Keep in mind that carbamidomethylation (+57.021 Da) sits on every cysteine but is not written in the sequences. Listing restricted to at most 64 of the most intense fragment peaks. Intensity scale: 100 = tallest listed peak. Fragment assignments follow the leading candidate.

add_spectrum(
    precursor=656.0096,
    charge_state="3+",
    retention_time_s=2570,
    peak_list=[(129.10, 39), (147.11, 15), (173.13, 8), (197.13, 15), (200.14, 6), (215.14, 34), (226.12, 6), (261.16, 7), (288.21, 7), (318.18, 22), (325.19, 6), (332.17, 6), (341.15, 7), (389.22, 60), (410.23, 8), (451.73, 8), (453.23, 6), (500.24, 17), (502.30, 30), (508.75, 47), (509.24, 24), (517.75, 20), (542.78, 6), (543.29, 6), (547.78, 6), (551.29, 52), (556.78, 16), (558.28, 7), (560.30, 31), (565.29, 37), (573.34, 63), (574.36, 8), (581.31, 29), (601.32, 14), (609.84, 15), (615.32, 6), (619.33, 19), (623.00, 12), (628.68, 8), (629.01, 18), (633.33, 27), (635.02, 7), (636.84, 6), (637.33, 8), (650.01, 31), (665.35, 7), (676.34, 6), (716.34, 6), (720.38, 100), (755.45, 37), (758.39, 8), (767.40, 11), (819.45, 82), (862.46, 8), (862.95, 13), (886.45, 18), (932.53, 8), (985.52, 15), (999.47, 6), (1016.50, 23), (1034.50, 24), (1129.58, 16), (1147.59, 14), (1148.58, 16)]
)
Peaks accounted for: 147.11 is y1 +K, 261.16 is y2 +N, 318.18 is y3 +G, 389.22 is y4 +A, 502.30 is y5 +I, 573.34 is y6 +A, 720.38 is y7 +M(+15.99), 819.45 is y8 +V, 410.23 is y8++, 932.53 is y9 +I, 636.84 is y12++ +PEN, 665.35 is y13++ +G, 862.46 is y16++ +KEH, 637.33 is b5, 1034.50 is b9, 517.75 is b9++, 1147.59 is b10 +I, 129.10 is y1-H2O, 755.45 is y8-CH4SO, 619.33 is b5-H2O, 676.34 is b6-H2O, 451.73 is b8-H2O++, 1016.50 is b9-H2O, 508.75 is b9-H2O++, 509.24 is b9-NH3++, 1129.58 is b10-H2O, 565.29 is b10-H2O++, 615.32 is b11-NH3++, 215.14 is a2, 650.01 is precursor-H2O+++, 332.17 is internal M(+15.99)AI, 341.15 is internal PEN, 862.95 is y16++ isotope, 1148.58 is b10 isotope
Rank 1: ELKEHGPENIVM(+15.99)AIAGNK (confident, 99%)
Modifications: oxidation on M12; Molecular formula: C84H140N24O28S; Calculated mass: 1964.9990 Da; Precursor error: +4.1 ppm; Matched intensity: 68%; Cleavages seen: 12 of 17; Taxon: Homo sapiens; Residues the ladder does not order: E1-L2, K3-H5, P7-N9

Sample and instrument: Sample from Homo sapiens. Cleaved with trypsin. The technique used to fragment the peptides was HCD.